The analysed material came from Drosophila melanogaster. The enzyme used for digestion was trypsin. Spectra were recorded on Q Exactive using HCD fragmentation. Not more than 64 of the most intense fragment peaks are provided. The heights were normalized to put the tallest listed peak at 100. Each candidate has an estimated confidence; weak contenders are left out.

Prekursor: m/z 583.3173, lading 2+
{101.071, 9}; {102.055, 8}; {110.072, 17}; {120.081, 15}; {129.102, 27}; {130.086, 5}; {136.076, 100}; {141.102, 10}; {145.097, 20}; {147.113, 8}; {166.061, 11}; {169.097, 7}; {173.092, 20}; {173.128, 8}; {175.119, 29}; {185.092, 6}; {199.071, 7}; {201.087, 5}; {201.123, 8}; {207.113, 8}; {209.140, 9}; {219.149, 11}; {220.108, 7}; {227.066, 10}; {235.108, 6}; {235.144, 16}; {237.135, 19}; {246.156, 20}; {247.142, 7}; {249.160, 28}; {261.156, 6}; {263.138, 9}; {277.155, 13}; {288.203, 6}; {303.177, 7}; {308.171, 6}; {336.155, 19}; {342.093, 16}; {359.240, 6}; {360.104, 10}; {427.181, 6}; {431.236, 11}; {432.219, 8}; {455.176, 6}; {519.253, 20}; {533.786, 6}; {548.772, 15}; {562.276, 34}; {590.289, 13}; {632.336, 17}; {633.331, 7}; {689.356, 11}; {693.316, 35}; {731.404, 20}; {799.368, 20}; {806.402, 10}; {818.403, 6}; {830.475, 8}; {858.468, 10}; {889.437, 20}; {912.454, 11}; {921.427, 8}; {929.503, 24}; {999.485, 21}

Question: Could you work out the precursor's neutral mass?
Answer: That works out to 1164.620 Da: (m/z − 1.00728) × 2.

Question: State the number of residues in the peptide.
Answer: 11 residues long.

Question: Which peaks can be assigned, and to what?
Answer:
  136.076 immonium Y
  129.102 y1-H2O+
  731.404 y7+
  519.253 y5+
  145.097 a2+
  173.092 b2+
  336.155 b3+
  632.336 y6+
  830.475 y8+
  432.219 y4+
  147.113 y1+
  261.156 y2+
  130.086 y1-NH3+

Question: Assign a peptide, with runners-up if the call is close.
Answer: TAYVVLSGNNK [90%]